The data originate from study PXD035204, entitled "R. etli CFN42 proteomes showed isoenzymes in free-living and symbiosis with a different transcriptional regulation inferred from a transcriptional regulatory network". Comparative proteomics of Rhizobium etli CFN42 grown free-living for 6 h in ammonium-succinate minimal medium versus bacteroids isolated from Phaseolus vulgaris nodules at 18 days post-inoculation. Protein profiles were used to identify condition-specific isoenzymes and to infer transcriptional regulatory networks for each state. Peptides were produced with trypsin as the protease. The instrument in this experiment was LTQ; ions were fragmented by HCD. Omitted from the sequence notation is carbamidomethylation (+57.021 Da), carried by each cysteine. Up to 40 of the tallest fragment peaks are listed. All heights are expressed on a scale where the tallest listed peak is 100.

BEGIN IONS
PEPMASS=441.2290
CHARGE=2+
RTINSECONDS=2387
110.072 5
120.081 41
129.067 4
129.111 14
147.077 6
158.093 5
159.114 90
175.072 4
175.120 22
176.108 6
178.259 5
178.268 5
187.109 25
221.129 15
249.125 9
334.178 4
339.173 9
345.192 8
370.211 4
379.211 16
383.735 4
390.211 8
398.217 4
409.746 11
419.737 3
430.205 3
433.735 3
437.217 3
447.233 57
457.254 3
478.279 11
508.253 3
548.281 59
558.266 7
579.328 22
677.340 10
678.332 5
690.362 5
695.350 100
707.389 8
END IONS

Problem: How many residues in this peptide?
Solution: Length: 9 residues.

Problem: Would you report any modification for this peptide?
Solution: Modifications to report: none.

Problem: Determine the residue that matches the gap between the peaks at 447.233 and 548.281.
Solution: They sit 101.048 apart, and that matches threonine (T) (residue mass 101.048).

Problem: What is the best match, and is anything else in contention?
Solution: SVFTGGSAR (99%)

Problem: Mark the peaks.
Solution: 695.350 y7, 159.114 a2, 548.281 y6, 447.233 y5, 120.081 imm(F), 187.109 b2, 175.120 y1, 221.129 int. FT-CO, 677.340 y7-H2O, 249.125 int. FT, 339.173 y7-H2O 2+, 390.211 y4, 158.093 y1-NH3, 334.178 b3, 430.205 y5-NH3

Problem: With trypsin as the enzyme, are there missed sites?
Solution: None.

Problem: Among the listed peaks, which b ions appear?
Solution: b2 and b3.

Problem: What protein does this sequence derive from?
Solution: 3-dehydroquinate synthase (aroB, Q2K3L3), residues 217 to 225.

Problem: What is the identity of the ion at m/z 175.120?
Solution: m/z 175.120 = y1; the last residue (R), charge 1+.